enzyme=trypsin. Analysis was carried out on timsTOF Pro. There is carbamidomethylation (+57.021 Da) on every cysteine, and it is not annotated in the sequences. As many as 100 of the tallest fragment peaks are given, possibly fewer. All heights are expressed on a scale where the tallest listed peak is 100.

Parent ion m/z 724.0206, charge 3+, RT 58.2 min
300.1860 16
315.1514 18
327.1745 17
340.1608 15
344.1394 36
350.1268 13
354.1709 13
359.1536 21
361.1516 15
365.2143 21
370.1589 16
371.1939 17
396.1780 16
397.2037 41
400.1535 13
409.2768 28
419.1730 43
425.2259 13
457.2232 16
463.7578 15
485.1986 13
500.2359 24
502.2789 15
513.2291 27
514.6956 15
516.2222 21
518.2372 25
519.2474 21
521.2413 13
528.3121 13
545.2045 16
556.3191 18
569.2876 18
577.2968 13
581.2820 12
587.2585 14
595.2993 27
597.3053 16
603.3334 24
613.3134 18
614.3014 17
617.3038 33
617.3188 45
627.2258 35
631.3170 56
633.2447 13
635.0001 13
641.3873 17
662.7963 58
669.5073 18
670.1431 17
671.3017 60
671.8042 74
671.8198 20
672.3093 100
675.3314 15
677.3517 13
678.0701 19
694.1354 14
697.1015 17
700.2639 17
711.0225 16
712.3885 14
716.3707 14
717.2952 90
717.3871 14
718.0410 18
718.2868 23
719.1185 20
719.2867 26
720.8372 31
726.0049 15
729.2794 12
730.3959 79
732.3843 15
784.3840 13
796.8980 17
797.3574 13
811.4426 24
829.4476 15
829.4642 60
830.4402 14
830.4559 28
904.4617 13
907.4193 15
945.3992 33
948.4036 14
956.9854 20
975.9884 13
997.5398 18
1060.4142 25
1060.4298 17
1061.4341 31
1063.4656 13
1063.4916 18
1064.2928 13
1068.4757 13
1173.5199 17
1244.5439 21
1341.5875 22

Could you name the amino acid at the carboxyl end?
It is cysteine (C).

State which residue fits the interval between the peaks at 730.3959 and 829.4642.
With a residue mass of 99.0684, valine (V) matches the gap of 99.0683.

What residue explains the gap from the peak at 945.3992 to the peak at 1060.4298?
The step is 115.0306; aspartate (D) has residue mass 115.0269 and matches it.

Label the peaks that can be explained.
y4	516.2222
y6 +NS	717.2952
y6++	359.1536
y8 +DL	945.3992
y9 +D	1060.4298
y10 +L	1173.5199
y10++	587.2585
y11 +A	1244.5439
y12 +P	1341.5875
y12++	671.3017
y13++ +V	720.8372
b3 +IVS	300.1860
b5 +TT	502.2789
b6 +E	631.3170
b7 +V	730.3959
b8 +V	829.4642
b10 +PA	997.5398
y3-H2O	361.1516
y6-NH3	700.2639
y12-NH3++	662.7963
b6-H2O	613.3134
b7-H2O	712.3885
b8-H2O	811.4426
a6	603.3334
internal LDD	344.1394
internal PALD	397.2037
internal STTE	419.1730
internal LDDL	457.2232
y12++ isotope	671.8042
y12++ 2nd isotope	672.3093

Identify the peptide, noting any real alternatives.
IVSTTEVVPALDDLNSHVTC (prob. 0.99)

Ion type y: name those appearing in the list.
y4, y6, y8, y9, y10, y11, y12 and y13.